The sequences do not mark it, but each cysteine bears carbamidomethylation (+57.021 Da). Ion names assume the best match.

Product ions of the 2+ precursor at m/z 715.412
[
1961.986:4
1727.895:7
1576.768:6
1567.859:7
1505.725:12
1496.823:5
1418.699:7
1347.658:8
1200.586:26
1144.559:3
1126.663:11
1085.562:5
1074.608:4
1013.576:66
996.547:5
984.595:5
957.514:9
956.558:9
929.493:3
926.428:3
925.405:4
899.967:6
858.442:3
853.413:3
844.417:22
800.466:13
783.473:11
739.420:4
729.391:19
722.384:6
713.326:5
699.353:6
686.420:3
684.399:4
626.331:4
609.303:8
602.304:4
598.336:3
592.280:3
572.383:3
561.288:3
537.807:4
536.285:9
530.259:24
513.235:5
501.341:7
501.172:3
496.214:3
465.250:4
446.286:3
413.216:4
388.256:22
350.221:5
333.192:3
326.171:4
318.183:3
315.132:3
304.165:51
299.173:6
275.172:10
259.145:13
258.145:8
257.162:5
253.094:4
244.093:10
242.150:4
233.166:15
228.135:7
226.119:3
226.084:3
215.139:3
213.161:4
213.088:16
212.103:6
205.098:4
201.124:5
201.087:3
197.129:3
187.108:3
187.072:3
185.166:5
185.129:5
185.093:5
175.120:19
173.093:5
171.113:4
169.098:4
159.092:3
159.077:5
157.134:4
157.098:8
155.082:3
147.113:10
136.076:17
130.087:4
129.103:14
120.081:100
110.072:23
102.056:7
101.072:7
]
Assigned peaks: {"y_1": 147.113, "y_2": 275.172, "y_3": 388.256, "y_4": 501.341, "y_5": 572.383, "y_6": 686.420, "y_7": 800.466, "y_9": 956.558, "y_10": 1013.576, "y_11": 1126.663, "b_2": 157.098, "b_3": 304.165, "b_9": 858.442, "b_10": 929.493, "y_1-17": 130.087, "y_2-18": 257.162, "y_2-17": 258.145, "y_10-17": 996.547, "a_2": 129.103, "internal-IGG": 228.135, "internal-NAL": 299.173, "internal-GFI": 318.183, "internal-NNAL": 413.216, "imm Q": 101.072, "imm F": 120.081}
Suggested sequence: VGFIGGVNNALIQK (99%)
Molecular formula: C65H108N18O18
Monoisotopic mass: 1428.8089 Da
Share of listed intensity explained: 43%
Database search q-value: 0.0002
Protein match: Membrane lipoprotein TmpC (tmpC, A0ABY3Z0R8)
Species: Streptomyces rimosus

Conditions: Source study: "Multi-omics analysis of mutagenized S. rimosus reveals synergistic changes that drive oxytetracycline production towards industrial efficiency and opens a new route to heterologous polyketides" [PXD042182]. Organism: Streptomyces rimosus subsp. rimosus. Sample conditions: material: cells. The sample was digested using trypsin. The spectra were recorded on Q Exactive HF. The peak lists were processed by MaxQuant, which moves fragments of known charge to their 1+ m/z.